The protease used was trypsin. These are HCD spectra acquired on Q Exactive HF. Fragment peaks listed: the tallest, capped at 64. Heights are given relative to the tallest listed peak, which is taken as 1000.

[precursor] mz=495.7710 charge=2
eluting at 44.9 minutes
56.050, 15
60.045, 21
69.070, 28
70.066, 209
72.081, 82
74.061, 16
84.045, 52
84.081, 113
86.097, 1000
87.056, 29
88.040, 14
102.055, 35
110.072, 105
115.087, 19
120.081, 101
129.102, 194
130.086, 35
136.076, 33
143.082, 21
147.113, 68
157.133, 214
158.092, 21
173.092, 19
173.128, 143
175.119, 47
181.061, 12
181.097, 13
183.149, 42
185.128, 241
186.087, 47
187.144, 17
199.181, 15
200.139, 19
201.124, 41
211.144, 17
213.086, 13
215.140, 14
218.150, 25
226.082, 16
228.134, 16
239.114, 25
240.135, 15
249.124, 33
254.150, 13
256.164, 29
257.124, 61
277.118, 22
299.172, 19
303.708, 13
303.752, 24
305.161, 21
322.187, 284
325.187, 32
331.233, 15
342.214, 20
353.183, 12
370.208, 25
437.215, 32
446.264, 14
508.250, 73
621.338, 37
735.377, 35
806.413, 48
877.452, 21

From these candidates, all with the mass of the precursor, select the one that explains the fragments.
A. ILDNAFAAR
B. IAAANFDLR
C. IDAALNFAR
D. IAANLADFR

The answer is D, IAANLADFR. Compare the matched b and y ions: 2 for A, 6 for B, 2 for C and 11 for D.

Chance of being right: 0.99
Interpreted peaks: 175.119 (y1), 322.187 (y2), 437.215 (y3), 508.250 (y4), 621.338 (y5), 735.377 (y6), 806.413 (y7), 877.452 (y8), 185.128 (b2), 256.164 (b3), 370.208 (b4), 158.092 (y1-NH3), 305.161 (y2-NH3), 353.183 (b4-NH3), 157.133 (a2), 342.214 (a4), 115.087 (AA-CO internal), 143.082 (AA internal), 186.087 (AN internal), 200.139 (NL-CO internal), 228.134 (NL internal), 257.124 (AAN internal), 299.172 (ANL internal), 86.097 (Imm-L/I), 87.056 (Imm-N), 88.040 (Imm-D), 120.081 (Imm-F)